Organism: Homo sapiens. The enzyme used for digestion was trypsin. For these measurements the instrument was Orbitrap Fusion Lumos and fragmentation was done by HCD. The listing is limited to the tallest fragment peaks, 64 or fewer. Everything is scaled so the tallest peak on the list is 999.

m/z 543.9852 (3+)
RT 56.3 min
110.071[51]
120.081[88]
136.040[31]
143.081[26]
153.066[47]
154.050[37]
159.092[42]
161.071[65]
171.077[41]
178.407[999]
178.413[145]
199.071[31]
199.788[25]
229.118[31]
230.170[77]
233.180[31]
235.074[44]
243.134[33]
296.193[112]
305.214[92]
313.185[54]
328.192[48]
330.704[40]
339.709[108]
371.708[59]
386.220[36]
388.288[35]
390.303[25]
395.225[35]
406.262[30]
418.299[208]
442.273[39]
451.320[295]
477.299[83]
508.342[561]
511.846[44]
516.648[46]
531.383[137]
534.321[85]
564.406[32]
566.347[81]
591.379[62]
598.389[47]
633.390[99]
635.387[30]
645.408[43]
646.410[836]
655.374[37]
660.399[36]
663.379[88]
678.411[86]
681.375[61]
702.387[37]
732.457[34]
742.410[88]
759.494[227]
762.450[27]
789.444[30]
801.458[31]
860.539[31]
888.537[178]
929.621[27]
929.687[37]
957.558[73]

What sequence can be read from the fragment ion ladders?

The uncharged mass of the precursor at m/z 543.9852 (3+) is 1628.934 Da.

y ladder, starting at 19.018 for water plus a proton, read from the C-terminus:
y1 451.320: +432.302 = K(+304.21)
y2 508.342: +57.022 = G
y3 655.374: +147.032 = M(+15.99)
y4 742.410: +87.036 = S
Last y ion to MH+: 887.53 = an open gap

b fragments, read from the N-terminus, starting with one proton (1.007):
b1 418.299: +417.292 = L/I with the terminal +304.21
b2 531.383: +113.084 = L/I
b3 646.410: +115.027 = D
b4 759.494: +113.084 = L/I
b5 888.537: +129.043 = E

Spectrum assigned to [TMTpro]-LLDLESM[Oxidation]GK[TMTpro] (calc. 1628.930 Da). The steps do not tell L from I, so the letters chosen there are not shown by the ladders.

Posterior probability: 99%
Fragment assignments:
internal LD: 229.118
internal SM[Oxidation]: 235.074
internal LE: 243.134
y3-CH4SO++: 296.193
whole tag: 305.214
y3++: 328.192
y4-CH4SO++: 339.709
y4++: 371.708
a1: 390.303
b1: 418.299
y1: 451.320
y2: 508.342
b2: 531.383
y3-CH4SO: 591.379
b3: 646.410
y3: 655.374
y4-CH4SO: 678.411
y4: 742.410
b4: 759.494
a5: 860.539
b5: 888.537
b6-H2O: 957.558